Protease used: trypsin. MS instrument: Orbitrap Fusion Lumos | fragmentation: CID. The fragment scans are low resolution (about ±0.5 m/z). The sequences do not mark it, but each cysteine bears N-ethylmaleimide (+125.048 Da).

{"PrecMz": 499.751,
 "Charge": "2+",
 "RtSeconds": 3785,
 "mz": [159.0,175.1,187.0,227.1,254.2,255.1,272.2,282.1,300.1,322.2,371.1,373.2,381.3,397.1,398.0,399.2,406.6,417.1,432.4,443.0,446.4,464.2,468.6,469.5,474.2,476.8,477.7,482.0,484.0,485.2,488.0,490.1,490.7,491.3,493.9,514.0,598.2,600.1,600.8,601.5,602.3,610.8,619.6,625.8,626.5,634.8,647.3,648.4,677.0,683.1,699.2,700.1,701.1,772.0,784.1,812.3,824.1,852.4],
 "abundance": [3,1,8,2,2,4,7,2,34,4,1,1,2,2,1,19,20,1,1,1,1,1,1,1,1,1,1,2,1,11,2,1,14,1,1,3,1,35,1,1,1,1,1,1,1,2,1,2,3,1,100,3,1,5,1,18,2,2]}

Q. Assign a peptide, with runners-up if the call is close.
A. DAIVDYFR
Reliability: very high

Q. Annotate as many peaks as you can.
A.
| m/z | ion |
|---|---|
| 699.2 | y(5) |
| 600.1 | y(4) |
| 300.1 | b(3) |
| 406.6 | y(6)++ |
| 399.2 | b(4) |
| 812.3 | y(6) |
| 490.7 | p-H2O++ |
| 485.2 | y(3) |
| 187.0 | b(2) |
| 272.2 | a(3) |
| 322.2 | y(2) |
| 677.0 | b(6) |
| 514.0 | b(5) |
| 700.1 | y(5) isotope |
| 159.0 | a(2) |
| 824.1 | b(7) |

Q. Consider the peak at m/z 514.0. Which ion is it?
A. m/z 514.0, ion b(5), the first 5 residues (DAIVD), charge 1+.

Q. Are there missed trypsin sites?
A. There are none.

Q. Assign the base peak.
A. m/z: 699.2 | Ion: y(5) | Description: the last 5 residues (VDYFR), charge 1+